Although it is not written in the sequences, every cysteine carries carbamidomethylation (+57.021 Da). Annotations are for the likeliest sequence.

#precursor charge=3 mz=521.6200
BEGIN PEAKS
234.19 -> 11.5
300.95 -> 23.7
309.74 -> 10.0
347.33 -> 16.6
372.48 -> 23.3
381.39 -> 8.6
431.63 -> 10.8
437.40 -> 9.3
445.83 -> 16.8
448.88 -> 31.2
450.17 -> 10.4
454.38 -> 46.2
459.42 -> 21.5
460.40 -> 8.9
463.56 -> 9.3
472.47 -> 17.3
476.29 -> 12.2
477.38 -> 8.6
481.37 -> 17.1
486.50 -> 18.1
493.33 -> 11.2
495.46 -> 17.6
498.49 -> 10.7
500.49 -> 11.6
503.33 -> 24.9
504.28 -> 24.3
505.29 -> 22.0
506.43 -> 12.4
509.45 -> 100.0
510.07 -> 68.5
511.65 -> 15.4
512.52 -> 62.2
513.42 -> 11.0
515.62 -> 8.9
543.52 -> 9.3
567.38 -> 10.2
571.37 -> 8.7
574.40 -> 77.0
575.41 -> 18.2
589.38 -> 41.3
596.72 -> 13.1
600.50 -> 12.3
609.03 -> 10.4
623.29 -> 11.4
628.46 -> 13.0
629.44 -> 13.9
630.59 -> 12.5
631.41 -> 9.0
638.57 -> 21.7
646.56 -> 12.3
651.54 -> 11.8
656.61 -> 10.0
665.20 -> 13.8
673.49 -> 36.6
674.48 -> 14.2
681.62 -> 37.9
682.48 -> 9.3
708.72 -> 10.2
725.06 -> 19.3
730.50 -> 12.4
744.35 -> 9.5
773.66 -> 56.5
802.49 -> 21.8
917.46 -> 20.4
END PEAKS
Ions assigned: 234.19 -> y(2) +SK, 347.33 -> y(3) +L, 574.40 -> y(5) +NI, 673.49 -> y(6) +V, 802.49 -> y(7) +E, 917.46 -> y(8) +D, 459.42 -> y(8)++, 589.38 -> y(10)++ +FI, 381.39 -> b(6)++, 445.83 -> b(7)++ +E, 495.46 -> b(8)++ +V, 609.03 -> b(10)++ +NI, 575.41 -> y(5) 13C, 674.48 -> y(6) 13C
First choice: QKEFIDEVNILSK - 0.99
Modifications: none; Chemical formula: C70H115N17O23; Precursor error: +1.9 ppm; Share of listed intensity explained: 25%; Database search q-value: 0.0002; Observed mass: 1561.838 Da

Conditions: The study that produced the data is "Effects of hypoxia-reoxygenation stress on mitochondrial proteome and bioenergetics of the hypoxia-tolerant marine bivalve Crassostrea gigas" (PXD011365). The sample was prepared from Magallana gigas. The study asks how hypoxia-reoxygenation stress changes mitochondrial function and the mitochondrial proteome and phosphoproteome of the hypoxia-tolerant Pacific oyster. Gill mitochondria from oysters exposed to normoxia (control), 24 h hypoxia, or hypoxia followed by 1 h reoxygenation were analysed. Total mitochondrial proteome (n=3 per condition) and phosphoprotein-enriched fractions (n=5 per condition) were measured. Experimental condition: material: gill mitochondria; extract: phosphoprotein-enriched mitochondrial proteins. Digestion was done with trypsin. Fragment masses are of low resolution, good to about 0.5 m/z.